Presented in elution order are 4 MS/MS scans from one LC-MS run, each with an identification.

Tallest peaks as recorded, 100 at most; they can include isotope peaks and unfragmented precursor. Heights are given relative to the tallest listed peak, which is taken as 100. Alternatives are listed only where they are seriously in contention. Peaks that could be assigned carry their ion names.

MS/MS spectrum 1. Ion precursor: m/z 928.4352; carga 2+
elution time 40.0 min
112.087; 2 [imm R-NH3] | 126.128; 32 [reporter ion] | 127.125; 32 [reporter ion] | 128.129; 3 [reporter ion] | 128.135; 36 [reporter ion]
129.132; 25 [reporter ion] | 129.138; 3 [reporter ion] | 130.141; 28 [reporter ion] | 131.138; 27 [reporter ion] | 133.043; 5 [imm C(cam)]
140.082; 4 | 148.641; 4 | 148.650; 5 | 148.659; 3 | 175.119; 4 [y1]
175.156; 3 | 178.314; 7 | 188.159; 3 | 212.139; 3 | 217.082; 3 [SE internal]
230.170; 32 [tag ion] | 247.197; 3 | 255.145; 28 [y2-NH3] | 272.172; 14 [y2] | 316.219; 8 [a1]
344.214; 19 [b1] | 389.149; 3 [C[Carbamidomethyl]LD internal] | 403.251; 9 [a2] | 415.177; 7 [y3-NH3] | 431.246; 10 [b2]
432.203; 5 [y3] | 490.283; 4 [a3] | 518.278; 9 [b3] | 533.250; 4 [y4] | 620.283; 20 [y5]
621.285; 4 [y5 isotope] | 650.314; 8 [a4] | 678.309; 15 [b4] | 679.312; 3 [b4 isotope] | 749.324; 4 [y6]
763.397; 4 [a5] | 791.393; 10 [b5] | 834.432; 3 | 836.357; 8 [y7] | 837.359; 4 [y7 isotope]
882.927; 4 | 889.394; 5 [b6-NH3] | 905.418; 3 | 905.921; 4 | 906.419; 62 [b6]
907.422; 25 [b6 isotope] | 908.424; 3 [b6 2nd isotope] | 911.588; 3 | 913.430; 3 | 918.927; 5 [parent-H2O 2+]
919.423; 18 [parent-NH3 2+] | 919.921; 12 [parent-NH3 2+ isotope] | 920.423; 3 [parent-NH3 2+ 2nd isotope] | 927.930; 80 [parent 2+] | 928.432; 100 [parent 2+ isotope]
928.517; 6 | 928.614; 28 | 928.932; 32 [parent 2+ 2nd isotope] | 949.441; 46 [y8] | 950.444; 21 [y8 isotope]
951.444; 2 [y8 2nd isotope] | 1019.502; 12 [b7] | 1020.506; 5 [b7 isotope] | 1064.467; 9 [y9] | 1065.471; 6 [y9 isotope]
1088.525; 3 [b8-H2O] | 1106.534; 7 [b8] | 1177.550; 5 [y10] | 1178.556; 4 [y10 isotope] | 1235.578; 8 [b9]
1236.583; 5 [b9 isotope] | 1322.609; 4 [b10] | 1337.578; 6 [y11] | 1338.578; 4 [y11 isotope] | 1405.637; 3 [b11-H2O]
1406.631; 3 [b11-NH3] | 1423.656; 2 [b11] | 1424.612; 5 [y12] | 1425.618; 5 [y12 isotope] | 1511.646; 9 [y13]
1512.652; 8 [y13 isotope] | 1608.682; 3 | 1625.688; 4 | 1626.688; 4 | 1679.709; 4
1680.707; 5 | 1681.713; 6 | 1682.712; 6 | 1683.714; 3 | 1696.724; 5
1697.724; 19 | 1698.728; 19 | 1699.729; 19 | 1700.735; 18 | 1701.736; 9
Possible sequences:
1. [TMT6plex]-NSSC[Carbamidomethyl]LDISESTC[Carbamidomethyl]PR isolated at M+1 (0.99)
Chemical formula: C70[13C]4H124N21[15N]O29S2
Neutral mass: 1854.856 Da (M+1 peak)

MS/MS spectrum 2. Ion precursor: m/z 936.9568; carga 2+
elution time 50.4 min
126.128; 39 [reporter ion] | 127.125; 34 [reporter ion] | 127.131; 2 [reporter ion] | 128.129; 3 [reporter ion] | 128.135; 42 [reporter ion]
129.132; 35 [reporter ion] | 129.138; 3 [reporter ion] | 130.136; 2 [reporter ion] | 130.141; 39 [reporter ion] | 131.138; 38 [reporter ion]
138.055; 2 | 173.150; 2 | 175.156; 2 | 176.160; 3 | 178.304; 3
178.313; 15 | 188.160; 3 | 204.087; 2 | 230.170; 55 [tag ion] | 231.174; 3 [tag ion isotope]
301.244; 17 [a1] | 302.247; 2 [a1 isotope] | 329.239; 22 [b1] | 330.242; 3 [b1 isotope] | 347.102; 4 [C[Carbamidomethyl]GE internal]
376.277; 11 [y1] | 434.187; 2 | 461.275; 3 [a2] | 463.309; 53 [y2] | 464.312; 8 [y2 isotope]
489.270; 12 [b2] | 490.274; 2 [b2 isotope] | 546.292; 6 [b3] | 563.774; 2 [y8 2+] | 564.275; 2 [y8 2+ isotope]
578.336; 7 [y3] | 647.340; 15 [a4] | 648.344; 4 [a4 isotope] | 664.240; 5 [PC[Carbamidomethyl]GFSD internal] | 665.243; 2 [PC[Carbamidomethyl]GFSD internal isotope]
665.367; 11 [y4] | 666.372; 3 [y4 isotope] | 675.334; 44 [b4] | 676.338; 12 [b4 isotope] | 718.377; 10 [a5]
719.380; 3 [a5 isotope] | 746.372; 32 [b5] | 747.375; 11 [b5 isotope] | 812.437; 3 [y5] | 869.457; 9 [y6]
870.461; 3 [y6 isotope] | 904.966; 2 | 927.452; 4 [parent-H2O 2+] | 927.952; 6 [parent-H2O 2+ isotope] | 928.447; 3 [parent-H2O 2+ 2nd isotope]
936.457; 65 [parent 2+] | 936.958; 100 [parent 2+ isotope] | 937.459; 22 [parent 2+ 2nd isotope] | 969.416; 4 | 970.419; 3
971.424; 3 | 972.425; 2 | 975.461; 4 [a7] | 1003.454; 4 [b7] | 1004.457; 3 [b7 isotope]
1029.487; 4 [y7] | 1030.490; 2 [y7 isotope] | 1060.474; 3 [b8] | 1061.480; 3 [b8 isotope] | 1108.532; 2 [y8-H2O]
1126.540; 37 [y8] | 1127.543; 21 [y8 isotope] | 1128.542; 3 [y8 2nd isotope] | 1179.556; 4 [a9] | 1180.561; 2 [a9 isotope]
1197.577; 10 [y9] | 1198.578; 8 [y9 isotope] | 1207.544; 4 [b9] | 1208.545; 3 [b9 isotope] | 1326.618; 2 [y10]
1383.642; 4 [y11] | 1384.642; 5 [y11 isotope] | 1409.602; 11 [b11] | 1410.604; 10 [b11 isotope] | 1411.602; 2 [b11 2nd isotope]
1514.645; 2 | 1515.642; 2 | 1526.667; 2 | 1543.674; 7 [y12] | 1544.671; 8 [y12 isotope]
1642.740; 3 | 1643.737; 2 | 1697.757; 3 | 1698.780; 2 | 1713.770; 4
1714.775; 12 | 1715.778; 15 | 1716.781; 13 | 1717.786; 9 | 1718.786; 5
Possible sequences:
1. [TMT6plex]-VC[Carbamidomethyl]GEAPC[Carbamidomethyl]GFSDSK[TMT6plex] isolated at M+1 (0.99)
Chemical formula: C73[13C]8H128N18[15N]2O26S2
Protein's organism: Arabidopsis thaliana
Neutral mass: 1871.899 Da (M+1 peak)

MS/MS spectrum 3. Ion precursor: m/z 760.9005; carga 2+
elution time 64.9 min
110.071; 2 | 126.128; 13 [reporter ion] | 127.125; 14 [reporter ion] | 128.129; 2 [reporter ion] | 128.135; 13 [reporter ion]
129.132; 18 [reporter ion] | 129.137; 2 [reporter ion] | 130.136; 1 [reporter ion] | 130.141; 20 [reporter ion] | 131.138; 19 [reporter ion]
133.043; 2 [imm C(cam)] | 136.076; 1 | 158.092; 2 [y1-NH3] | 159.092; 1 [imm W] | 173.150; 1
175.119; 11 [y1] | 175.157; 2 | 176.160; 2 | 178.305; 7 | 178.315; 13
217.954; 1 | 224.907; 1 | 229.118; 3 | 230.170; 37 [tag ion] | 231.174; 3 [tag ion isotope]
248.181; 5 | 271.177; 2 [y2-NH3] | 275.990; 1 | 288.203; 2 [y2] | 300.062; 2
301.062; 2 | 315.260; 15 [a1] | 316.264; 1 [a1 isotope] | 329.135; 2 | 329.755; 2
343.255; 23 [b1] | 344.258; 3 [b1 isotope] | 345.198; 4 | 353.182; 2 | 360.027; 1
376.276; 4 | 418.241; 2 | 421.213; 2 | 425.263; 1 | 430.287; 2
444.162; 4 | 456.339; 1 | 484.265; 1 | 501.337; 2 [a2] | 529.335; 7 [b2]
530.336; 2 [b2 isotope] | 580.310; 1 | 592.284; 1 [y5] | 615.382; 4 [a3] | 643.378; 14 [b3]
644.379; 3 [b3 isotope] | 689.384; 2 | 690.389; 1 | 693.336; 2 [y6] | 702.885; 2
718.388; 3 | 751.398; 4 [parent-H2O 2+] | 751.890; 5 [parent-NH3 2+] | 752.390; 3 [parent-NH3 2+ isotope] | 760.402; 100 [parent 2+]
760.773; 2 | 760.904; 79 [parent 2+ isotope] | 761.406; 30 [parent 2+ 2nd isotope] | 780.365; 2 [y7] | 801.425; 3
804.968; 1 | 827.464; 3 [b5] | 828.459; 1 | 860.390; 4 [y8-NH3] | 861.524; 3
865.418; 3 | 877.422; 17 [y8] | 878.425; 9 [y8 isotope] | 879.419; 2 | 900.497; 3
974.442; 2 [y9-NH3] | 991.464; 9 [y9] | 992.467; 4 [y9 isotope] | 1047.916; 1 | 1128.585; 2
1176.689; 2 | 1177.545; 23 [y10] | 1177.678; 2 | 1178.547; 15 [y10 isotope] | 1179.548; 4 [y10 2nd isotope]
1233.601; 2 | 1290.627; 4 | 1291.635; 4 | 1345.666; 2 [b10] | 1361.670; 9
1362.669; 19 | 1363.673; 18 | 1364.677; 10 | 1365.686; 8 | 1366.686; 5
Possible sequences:
1. [TMT6plex]-IWNPSTGSC[Carbamidomethyl]LR isolated at M+1 (0.99)
Chemical formula: C63[13C]4H107N18[15N]O19S
Neutral mass: 1519.786 Da (M+1 peak)

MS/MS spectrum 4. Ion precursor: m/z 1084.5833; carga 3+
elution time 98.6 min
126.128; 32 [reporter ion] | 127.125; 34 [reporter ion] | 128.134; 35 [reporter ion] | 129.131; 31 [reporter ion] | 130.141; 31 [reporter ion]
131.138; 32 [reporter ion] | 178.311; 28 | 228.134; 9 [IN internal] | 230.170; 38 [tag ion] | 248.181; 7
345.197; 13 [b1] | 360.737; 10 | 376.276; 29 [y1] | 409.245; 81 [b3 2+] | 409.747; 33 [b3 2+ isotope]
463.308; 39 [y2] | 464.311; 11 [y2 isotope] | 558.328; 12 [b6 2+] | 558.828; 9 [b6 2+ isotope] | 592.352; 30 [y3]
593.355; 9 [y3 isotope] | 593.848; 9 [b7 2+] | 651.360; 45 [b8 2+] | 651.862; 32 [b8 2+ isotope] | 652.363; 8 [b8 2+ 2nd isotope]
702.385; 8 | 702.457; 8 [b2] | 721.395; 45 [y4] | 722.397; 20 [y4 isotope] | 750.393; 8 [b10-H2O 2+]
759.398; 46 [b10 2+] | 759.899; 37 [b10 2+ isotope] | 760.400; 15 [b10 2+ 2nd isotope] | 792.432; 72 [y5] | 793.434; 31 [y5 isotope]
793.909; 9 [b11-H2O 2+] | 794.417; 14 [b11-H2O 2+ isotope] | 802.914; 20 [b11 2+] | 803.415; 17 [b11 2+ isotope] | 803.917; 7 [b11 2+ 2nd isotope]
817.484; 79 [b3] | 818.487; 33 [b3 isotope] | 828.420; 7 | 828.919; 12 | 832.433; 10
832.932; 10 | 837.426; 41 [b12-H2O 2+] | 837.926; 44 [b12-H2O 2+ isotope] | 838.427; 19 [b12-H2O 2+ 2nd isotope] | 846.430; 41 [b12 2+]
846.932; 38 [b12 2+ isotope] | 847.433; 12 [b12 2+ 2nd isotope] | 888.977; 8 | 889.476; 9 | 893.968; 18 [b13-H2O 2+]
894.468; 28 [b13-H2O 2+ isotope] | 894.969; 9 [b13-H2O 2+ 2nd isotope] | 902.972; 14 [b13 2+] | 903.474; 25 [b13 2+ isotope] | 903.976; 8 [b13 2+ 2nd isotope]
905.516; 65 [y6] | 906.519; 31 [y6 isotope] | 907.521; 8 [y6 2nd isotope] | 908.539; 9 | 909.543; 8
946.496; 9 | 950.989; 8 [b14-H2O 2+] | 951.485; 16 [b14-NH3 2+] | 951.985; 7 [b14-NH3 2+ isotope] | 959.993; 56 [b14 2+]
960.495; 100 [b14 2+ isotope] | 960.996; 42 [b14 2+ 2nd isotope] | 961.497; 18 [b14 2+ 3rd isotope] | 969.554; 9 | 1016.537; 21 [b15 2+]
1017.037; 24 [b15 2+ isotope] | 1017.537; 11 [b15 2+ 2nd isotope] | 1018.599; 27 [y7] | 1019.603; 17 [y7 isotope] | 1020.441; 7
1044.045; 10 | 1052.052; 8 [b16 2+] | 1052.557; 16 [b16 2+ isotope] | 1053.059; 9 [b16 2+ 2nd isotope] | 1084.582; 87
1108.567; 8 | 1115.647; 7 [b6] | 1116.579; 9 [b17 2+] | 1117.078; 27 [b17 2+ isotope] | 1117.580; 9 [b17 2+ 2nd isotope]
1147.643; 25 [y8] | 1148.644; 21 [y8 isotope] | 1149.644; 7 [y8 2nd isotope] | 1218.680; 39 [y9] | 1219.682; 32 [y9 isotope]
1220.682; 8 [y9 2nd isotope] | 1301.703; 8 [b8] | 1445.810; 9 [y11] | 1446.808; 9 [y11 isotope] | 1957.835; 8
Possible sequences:
1. [TMT6plex]-DK[TMT6plex]DGLQADTDSSINIAEILAEESK[TMT6plex] isolated at M+2 (0.99)
Chemical formula: C130[13C]12H236N31[15N]3O51
Neutral mass: 3250.728 Da (M+2 peak)

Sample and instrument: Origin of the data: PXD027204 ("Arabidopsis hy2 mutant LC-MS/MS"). Material from Arabidopsis thaliana was analysed. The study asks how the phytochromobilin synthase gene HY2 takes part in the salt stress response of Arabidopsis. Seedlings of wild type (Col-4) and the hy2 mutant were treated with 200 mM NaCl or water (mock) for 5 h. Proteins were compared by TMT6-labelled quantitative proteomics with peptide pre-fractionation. The sample: strain: Col-4; material: seedlings; genotype: wild type; medium: half-strength Murashige and Skoog, 1% sucrose, agar; fraction: 5. Protease for the digest: trypsin. Run on Orbitrap Fusion Lumos, fragmented with HCD.